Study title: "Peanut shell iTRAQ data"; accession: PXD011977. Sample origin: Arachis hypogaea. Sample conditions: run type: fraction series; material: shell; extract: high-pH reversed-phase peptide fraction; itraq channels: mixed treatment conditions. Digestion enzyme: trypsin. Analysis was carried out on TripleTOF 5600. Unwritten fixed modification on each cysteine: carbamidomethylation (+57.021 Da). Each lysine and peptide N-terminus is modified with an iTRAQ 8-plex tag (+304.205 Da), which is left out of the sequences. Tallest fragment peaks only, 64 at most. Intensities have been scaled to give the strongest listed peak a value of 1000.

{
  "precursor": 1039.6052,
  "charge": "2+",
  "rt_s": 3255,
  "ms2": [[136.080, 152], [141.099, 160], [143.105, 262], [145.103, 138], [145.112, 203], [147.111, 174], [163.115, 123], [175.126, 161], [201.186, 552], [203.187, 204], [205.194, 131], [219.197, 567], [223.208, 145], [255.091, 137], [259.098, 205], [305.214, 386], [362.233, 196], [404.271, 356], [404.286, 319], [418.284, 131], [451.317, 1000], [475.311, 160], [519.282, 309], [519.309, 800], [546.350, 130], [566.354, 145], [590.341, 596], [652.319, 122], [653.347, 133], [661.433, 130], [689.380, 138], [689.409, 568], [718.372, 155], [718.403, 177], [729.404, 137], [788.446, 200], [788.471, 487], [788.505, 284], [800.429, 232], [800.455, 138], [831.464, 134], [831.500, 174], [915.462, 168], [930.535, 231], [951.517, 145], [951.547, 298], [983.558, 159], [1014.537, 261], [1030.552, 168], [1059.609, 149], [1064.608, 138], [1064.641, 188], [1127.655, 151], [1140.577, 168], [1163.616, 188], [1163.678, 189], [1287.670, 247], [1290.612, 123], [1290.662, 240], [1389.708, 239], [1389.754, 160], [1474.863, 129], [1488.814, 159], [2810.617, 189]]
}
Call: VDAVVYLVDAYDK (very high, 99%)
Mods: only the fixed ones
Theoretical neutral mass: 2077.1557 Da
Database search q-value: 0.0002
Order not shown by the fragments: none
Fragment ions:
305.21: cleaved tag
404.29: b(1)
451.32: y(1)
519.31: b(2)
566.35: y(2)
590.34: b(3)
689.41: b(4)
729.40: y(3)
788.47: b(5)
800.46: y(4)
915.46: y(5)
951.55: b(6)
1014.54: y(6)
1064.64: b(7)
1163.68: b(8)
1389.75: y(9)
1488.81: y(10)